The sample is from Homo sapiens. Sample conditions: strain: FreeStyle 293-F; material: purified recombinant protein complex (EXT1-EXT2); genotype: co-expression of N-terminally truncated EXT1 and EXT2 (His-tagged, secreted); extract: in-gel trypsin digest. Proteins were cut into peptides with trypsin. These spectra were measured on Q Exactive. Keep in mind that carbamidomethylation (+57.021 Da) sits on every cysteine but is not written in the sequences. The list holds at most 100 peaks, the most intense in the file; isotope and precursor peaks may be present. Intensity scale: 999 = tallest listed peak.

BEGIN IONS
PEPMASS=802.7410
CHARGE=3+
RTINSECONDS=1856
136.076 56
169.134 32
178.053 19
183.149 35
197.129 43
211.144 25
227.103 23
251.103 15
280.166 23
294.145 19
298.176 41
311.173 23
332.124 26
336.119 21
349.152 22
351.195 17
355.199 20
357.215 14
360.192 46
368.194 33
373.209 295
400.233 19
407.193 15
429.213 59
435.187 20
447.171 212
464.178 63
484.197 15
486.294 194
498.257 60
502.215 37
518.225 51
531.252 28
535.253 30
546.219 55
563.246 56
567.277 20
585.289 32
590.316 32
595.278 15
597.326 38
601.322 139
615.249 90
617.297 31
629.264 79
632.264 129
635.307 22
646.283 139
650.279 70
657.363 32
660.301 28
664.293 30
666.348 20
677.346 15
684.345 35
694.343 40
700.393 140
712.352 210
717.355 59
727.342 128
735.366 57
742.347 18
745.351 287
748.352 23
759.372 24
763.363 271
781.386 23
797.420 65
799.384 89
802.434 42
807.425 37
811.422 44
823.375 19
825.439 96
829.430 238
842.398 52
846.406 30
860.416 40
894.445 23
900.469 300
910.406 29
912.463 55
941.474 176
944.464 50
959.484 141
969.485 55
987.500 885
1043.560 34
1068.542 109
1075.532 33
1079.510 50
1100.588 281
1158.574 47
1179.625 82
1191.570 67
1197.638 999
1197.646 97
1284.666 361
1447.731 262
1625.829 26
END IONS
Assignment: QGYDVSIPVYSPLSAEVDLPEK, probability 0.99
Mods: none; Chemical formula: C109H168N24O37; Theoretical neutral mass: 2405.2002 Da; Error: +0.4 ppm; Explained intensity: 71%; Cleavages seen: 17 of 21; Protein: Exostosin-2 (EXT2, Q93063); Observed mass: 2405.201 Da; Order not shown by the fragments: Q1-Y3, P20-K22
Marked peaks:
- 373.209: y3+
- 486.294: y4+
- 601.322: y5+
- 700.393: y6+
- 829.430: y7+
- 900.469: y8+
- 987.500: y9+
- 1100.588: y10+
- 1197.638: y11+
- 1284.666: y12+
- 1447.731: y13+
- 349.152: b3+
- 464.178: b4+
- 563.246: b5+
- 650.279: b6+
- 763.363: b7+
- 860.416: b8+
- 959.484: b9+
- 355.199: y3-H2O+
- 811.422: y7-H2O+
- 969.485: y9-H2O+
- 1179.625: y11-H2O+
- 590.316: y11-H2O++
- 332.124: b3-NH3+
- 546.219: b5-NH3+
- 632.264: b6-H2O+
- 745.351: b7-H2O+
- 842.398: b8-H2O+
- 941.474: b9-H2O+
- 1191.570: b11-H2O+
- 535.253: a5+
- 735.366: a7+
- 169.134: internal PV-CO
- 183.149: internal IP-CO
- 197.129: internal PV
- 211.144: internal IP
- 227.103: internal PE
- 251.103: internal YS
- 280.166: internal SIP-H2O
- 298.176: internal SIP
- 336.119: internal GYD
- 360.192: internal PVY
- 435.187: internal GYDV
- 498.257: internal PLSAE
- 597.326: internal PLSAEV
- 657.363: internal PVYSPL
- 136.076: immonium Y